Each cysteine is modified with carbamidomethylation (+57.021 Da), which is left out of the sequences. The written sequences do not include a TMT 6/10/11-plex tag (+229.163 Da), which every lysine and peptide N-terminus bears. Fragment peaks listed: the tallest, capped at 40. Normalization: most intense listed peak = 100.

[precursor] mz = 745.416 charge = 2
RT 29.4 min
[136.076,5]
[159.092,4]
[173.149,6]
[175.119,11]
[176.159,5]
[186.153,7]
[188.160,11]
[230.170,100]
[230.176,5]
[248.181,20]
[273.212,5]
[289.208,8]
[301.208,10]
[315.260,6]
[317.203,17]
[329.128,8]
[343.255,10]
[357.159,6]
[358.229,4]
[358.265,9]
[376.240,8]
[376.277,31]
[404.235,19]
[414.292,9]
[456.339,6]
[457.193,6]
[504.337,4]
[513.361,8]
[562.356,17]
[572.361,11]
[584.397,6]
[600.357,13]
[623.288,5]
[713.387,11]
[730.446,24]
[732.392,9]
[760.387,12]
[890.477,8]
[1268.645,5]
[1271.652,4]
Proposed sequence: SSPVCPAWK
Assignment confidence: 0.99
Other candidates: none close
Explained intensity: 64% | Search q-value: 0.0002 | Observed mass: 1488.817 Da | Order not fixed by the main ion series: P3-V4, P6-A7
Identified fragments:
[136.076,5] unassigned
[159.092,4] Imm-W
[173.149,6] unassigned
[175.119,11] unassigned
[176.159,5] unassigned
[186.153,7] unassigned
[188.160,11] unassigned
[230.170,100] whole tag
[230.176,5] unassigned
[248.181,20] unassigned
[273.212,5] unassigned
[289.208,8] a1
[301.208,10] unassigned
[315.260,6] unassigned
[317.203,17] b1
[329.128,8] internal CPA
[343.255,10] unassigned
[357.159,6] internal PVC
[358.229,4] unassigned
[358.265,9] y1-18
[376.240,8] a2
[376.277,31] y1
[404.235,19] b2
[414.292,9] unassigned
[456.339,6] unassigned
[457.193,6] unassigned
[504.337,4] unassigned
[513.361,8] unassigned
[562.356,17] y2
[572.361,11] a4
[584.397,6] unassigned
[600.357,13] b4
[623.288,5] unassigned
[713.387,11] unassigned
[730.446,24] y4
[732.392,9] a5
[760.387,12] b5
[890.477,8] y5
[1268.645,5] unassigned
[1271.652,4] unassigned

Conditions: Organism: Rattus norvegicus. Protein cleavage by trypsin. Data were collected with HCD fragmentation on Orbitrap Fusion.